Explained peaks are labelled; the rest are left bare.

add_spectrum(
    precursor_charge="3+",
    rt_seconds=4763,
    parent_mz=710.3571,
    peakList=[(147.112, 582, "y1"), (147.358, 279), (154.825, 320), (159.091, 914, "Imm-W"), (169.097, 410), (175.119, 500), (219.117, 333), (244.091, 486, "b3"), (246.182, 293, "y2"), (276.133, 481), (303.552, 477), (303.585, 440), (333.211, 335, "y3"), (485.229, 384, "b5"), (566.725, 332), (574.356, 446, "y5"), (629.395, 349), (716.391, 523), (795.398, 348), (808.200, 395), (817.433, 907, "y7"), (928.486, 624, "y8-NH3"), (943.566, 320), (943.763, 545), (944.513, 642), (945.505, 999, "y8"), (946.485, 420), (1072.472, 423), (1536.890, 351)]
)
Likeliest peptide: GEGLQEGVDWLQDQIQSVK
Match probability: 0.90
Modifications: none
Precursor mass error: +2.7 ppm
Bond coverage: 8 of 18
Organism: Bos taurus
Order not fixed by the main ion series: G1-G3, L4-Q5, E6-L11, D13-Q14, I15-Q16

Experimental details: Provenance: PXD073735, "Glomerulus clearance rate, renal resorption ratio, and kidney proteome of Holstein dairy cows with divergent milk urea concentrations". Organism(s): Bos taurus. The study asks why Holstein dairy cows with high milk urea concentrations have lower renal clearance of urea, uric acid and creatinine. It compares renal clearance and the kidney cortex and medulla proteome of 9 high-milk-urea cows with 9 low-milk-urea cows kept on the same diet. Recorded for this sample: strain: German Holstein; material: kidney cortex and medulla; medium: total mixed ration, 15% crude protein. Protease used: trypsin. Spectrometer: Q Exactive HF.